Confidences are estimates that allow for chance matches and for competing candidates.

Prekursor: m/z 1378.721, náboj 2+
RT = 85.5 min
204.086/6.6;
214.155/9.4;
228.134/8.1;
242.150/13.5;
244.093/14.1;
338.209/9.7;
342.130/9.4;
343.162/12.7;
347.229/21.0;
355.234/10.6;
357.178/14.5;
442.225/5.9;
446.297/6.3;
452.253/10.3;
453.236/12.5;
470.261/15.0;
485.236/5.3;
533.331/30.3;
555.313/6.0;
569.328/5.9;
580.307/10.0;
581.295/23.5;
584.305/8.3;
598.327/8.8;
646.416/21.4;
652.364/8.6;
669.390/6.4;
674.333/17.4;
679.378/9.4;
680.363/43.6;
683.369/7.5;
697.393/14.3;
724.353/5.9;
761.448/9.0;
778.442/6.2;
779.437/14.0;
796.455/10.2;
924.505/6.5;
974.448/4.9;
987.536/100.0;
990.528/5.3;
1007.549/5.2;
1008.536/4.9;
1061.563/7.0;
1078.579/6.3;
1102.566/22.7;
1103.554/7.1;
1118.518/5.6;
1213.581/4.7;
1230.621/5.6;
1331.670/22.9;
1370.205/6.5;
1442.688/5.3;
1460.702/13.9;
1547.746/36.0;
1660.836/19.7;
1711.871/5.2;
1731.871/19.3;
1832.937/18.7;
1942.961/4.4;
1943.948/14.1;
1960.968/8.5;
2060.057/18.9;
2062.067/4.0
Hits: {"QLIDQVVQTALSETQDPEDISVTVK": "90%"}
Cleavages seen: 20 of 24
Organism: Dreissena polymorpha
Neutral mass: 2755.427 Da
Residues whose order the peaks leave open: Q1-L2, P17-E18, T23-K25
Ion assignments:
204.086/6.6 <?>;
214.155/9.4 <a2>;
228.134/8.1 <int QV>;
242.150/13.5 <b2>;
244.093/14.1 <int DQ>;
338.209/9.7 <b3-NH3>;
342.130/9.4 <int DPE>;
343.162/12.7 <int DQV>;
347.229/21.0 <y3>;
355.234/10.6 <b3>;
357.178/14.5 <int IDQ>;
442.225/5.9 <?>;
446.297/6.3 <y4>;
452.253/10.3 <b4-H2O>;
453.236/12.5 <b4-NH3>;
470.261/15.0 <b4>;
485.236/5.3 <?>;
533.331/30.3 <y5>;
555.313/6.0 <?>;
569.328/5.9 <?>;
580.307/10.0 <b5-H2O>;
581.295/23.5 <b5-NH3>;
584.305/8.3 <?>;
598.327/8.8 <b5>;
646.416/21.4 <y6>;
652.364/8.6 <?>;
669.390/6.4 <a6>;
674.333/17.4 <?>;
679.378/9.4 <b6-H2O>;
680.363/43.6 <b6-NH3>;
683.369/7.5 <?>;
697.393/14.3 <b6>;
724.353/5.9 <?>;
761.448/9.0 <y7>;
778.442/6.2 <b7-H2O>;
779.437/14.0 <b7-NH3>;
796.455/10.2 <b7>;
924.505/6.5 <b8>;
974.448/4.9 <?>;
987.536/100.0 <y9>;
990.528/5.3 <?>;
1007.549/5.2 <b9-H2O>;
1008.536/4.9 <b9-NH3>;
1061.563/7.0 <?>;
1078.579/6.3 <b10-H2O>;
1102.566/22.7 <y10>;
1103.554/7.1 <?>;
1118.518/5.6 <?>;
1213.581/4.7 <y11-NH3>;
1230.621/5.6 <y11>;
1331.670/22.9 <y12>;
1370.205/6.5 <precursor-NH3^2>;
1442.688/5.3 <y13-H2O>;
1460.702/13.9 <y13>;
1547.746/36.0 <y14>;
1660.836/19.7 <y15>;
1711.871/5.2 <?>;
1731.871/19.3 <y16>;
1832.937/18.7 <y17>;
1942.961/4.4 <y18-H2O>;
1943.948/14.1 <y18-NH3>;
1960.968/8.5 <y18>;
2060.057/18.9 <y19>;
2062.067/4.0 <?>

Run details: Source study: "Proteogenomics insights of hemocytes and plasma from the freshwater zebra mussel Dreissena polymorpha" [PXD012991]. Taxonomy: Dreissena polymorpha. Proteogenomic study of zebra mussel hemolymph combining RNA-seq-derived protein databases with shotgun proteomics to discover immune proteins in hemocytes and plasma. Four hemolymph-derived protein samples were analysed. Protein cleavage by trypsin. Data acquired on Q Exactive.